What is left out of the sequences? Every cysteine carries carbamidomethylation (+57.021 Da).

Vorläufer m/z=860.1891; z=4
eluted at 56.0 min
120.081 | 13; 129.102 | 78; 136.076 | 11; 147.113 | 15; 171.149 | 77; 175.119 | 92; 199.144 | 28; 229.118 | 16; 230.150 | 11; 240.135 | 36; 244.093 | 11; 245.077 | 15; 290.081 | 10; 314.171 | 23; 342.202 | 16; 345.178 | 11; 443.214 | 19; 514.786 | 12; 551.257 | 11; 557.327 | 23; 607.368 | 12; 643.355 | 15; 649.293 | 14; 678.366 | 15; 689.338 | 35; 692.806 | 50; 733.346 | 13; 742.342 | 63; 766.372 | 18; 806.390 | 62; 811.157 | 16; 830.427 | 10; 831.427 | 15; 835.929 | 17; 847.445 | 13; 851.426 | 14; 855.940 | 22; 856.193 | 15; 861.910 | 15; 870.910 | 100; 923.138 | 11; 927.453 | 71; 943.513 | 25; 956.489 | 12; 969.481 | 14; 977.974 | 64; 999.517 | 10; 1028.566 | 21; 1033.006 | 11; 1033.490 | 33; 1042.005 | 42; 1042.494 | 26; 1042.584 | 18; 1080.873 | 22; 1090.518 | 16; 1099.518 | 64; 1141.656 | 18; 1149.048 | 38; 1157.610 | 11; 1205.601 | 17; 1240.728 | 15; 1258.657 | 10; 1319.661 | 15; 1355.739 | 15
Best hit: VVDEKTKDLIVDQTIEKVSFCAPDRNFDR [99%]
Modifications: only the fixed ones
Formula: C149H241N41O50S
Monoisotopic mass: 3436.7297 Da
Intensity explained: 72%
Backbone bonds with an ion: 18 of 28
Protein: Protein numb homolog (NUMB, P49757)
Position in protein: 97-125
Ions assigned: 175.119 y1; 551.257 y4; 649.293 y10 2+; 692.806 y11 2+; 742.342 y12 2+; 806.390 y13 2+; 870.910 y14 2+; 927.453 y15 2+; 977.974 y16 2+; 1042.005 y17 2+; 1099.518 y18 2+; 733.346 y18 3+; 1149.048 y19 2+; 766.372 y19 3+; 1205.601 y20 2+; 1319.661 y22 2+; 956.489 y24 3+; 199.144 b2; 314.171 b3; 443.214 b4; 1028.566 b9; 514.786 b9 2+; 1141.656 b10; 1240.728 b11; 1355.739 b12; 678.366 b12 2+; 345.178 y5-H2O 2+; 861.910 y14-H2O 2+; 1033.006 y17-H2O 2+; 1033.490 y17-NH3 2+; 1090.518 y18-H2O 2+; 171.149 a2; 855.940 precursor-NH3 4+; 229.118 internal DL; 230.150 internal KT; 244.093 internal DQ; 245.077 internal DE; 342.202 internal DLI; 120.081 immonium F; 856.193 precursor-NH3 4+ M+1

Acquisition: Species: Homo sapiens. Experimental condition: clinical group: histologically normal; time: fetal; material: ovary; extract: basic reversed-phase peptide fractionation; method: basic reversed-phase fractionation, LTQ Orbitrap Elite; fraction: 19. Protein cleavage by trypsin. Tandem mass spectra were obtained by HCD.